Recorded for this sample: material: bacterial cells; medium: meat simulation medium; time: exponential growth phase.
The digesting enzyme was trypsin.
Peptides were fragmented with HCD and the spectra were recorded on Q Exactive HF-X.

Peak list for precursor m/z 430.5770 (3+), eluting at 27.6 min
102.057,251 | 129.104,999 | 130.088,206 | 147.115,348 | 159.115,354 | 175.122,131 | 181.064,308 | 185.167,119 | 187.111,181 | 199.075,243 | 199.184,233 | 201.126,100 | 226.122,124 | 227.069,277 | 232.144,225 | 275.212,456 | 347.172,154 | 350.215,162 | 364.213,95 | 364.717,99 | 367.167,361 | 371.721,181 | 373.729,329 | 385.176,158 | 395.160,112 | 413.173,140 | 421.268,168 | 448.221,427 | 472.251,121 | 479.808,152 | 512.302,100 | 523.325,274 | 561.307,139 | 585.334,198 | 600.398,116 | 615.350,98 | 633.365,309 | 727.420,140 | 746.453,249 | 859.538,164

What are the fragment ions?
a1 at 102.057; y1-H2O at 129.104; y1-NH3 at 130.088; y1 at 147.115; y3-NH3²⁺ at 187.111; b2-H2O at 227.069; y2 at 275.212; y6²⁺ at 373.729; b4-H2O at 413.173; y7-H2O²⁺ at 421.268; int. LDKD at 472.251; y8²⁺ at 479.808; y9²⁺ at 523.325; y5-H2O at 615.350; y5 at 633.365; y6 at 746.453; y7 at 859.538

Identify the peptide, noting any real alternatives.
* EDSVLLDKDKK: almost certain

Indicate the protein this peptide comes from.
histidine kinase (walK, A0A1D2K437, Brochothrix thermosphacta), residues 143 to 153.

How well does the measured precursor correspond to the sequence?
Using the theoretical m/z of 430.5698, one obtains an error of +16.8 ppm.

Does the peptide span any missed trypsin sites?
2 found, after K8 and K10.